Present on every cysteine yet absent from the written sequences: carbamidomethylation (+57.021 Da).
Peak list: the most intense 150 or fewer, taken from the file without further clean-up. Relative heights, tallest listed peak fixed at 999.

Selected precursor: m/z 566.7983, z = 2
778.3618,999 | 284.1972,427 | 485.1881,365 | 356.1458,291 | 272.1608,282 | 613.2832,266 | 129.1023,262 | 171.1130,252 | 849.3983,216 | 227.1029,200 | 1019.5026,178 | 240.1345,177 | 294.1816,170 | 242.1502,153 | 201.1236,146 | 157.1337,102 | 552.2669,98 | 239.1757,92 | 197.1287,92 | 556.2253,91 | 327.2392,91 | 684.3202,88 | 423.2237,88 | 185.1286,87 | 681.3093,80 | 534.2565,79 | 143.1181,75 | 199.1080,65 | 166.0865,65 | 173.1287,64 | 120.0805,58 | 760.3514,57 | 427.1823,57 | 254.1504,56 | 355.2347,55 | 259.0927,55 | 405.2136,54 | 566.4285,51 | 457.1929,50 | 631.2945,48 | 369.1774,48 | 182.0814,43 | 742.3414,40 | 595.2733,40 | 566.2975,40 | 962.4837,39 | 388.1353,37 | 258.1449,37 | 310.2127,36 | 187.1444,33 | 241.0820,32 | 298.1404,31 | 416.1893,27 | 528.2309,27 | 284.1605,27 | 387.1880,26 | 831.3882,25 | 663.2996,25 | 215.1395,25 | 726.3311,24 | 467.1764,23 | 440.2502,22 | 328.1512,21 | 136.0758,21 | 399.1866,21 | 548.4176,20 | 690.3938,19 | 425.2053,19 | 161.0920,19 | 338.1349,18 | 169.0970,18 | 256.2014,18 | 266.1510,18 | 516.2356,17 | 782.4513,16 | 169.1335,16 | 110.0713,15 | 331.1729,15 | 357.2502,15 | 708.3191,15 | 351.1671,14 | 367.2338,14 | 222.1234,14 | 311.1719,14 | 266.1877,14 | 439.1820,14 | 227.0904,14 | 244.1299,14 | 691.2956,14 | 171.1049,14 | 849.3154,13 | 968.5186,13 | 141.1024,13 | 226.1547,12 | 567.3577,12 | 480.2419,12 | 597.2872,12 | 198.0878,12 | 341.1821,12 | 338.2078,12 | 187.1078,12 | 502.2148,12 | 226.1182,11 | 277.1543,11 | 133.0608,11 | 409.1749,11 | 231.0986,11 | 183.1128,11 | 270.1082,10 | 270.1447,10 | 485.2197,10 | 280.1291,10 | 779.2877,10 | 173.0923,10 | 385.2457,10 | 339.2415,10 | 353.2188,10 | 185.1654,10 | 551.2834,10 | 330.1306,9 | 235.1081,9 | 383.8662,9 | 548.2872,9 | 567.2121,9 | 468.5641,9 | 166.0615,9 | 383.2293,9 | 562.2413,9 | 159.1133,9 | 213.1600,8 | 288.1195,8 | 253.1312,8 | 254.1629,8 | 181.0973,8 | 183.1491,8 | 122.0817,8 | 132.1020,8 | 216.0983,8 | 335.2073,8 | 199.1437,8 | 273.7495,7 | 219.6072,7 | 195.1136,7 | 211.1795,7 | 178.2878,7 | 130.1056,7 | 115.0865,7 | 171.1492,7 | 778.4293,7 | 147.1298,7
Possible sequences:
  LGLAPEEEKF	almost certain
Molecular formula: C52H81N11O17 | Theoretical neutral mass: 1131.5812 Da | Precursor mass error: +0.8 ppm | Matched intensity: 67% | Backbone bonds with an ion: 9 of 9 | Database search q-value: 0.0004 | Protein: Mitochondrial carrier (mtch-1, H2KYJ5) | Species: Caenorhabditis elegans
Ion assignments: 120.0805 (Imm-F), 141.1024 (internal AP-CO), 143.1181 (a_2), 157.1337 (internal LA-CO), 166.0865 (y_1), 169.0970 (internal AP), 171.1130 (b_2), 185.1286 (internal LA), 199.1080 (internal PE-CO), 227.1029 (internal PE), 231.0986 (internal EE-CO), 240.1345 (internal EK-H2O), 241.0820 (internal EE-H2O), 242.1502 (internal GLA), 256.2014 (a_3), 258.1449 (internal EK), 259.0927 (internal EE), 266.1877 (b_3-H2O), 277.1543 (y_2-NH3), 280.1291 (internal APE-H2O), 284.1972 (b_3), 294.1816 (y_2), 298.1404 (internal APE), 327.2392 (a_4), 338.1349 (internal PEE-H2O), 355.2347 (b_4), 356.1458 (internal PEE), 369.1774 (internal EEK-H2O), 387.1880 (internal EEK), 388.1353 (internal EEE), 405.2136 (y_3-H2O), 423.2237 (y_3), 425.2053 (y_7++), 427.1823 (internal APEE), 485.1881 (internal PEEE), 534.2565 (y_4-H2O), 552.2669 (y_4), 613.2832 (internal PEEEK), 663.2996 (y_5-H2O), 681.3093 (y_5), 760.3514 (y_6-H2O), 778.3618 (y_6), 831.3882 (y_7-H2O), 849.3983 (y_7), 962.4837 (y_8), 1019.5026 (y_9)

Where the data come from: Taxonomy: Caenorhabditis elegans. The sample: strain: syp-4::ha(ie29); gfp::cosa-1(meIs8); genotype: HA-tagged SYP-4, GFP-tagged COSA-1; material: meiotic nuclei from germline; time: young adult (48 hours after L1); medium: peptone-enriched nematode growth medium with E. coli OP50; treatment: bait: anti-HA antibody (SYP-4::HA); extract: anti-HA immunoprecipitation, in-gel digestion. Proteolysis: chymotrypsin.